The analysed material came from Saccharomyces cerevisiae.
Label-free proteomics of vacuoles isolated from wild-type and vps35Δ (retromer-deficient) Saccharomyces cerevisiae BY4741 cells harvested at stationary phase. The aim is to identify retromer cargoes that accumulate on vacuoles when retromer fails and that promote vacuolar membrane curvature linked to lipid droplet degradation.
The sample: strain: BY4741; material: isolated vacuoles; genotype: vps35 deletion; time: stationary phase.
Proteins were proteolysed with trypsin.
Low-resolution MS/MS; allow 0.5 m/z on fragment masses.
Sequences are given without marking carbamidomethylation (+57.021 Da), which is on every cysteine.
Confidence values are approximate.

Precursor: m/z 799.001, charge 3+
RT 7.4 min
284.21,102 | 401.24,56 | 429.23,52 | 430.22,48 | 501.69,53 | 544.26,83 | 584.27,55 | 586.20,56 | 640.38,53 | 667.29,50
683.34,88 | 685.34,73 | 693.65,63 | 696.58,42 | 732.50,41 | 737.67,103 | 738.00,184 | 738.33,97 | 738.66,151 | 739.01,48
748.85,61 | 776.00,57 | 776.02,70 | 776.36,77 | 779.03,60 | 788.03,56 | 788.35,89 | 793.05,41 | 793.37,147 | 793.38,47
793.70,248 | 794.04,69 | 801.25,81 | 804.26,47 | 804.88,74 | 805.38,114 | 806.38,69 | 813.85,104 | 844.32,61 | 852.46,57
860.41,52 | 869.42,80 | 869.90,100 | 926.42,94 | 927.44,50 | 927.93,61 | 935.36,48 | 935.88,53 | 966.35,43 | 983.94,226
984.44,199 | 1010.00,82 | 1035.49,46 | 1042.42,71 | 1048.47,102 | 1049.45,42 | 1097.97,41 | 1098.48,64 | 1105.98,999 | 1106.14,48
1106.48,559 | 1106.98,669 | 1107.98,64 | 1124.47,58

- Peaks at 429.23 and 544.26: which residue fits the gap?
  Observed difference: 115.03. Matching residue: aspartate (D). Residue mass: 115.03.

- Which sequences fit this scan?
  AIDEDNENEHQDDTEDQIHK (near certain)

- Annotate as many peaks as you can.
  y2 = 284.21, y5 = 640.38, y11 2+ = 683.34, y15 2+ = 926.42, y16 2+ = 983.94, y17 2+ = 1048.47, y18 2+ = 1105.98, y18 3+ = 738.00, b4 = 429.23, b5 = 544.26, b10 2+ = 584.27, b14 2+ = 813.85, b16 2+ = 935.88, y7-H2O = 852.46, y14 2+ or b15-H2O 2+ = 869.42, prec-H2O 3+ = 793.37

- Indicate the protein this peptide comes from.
  Sterol esterase TGL1 (TGL1, P34163), residues 495 to 514.

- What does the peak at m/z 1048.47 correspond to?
  m/z 1048.47 is due to y17 2+, that is, the last 17 residues (EDNENEHQDDTEDQIHK), charge 2+.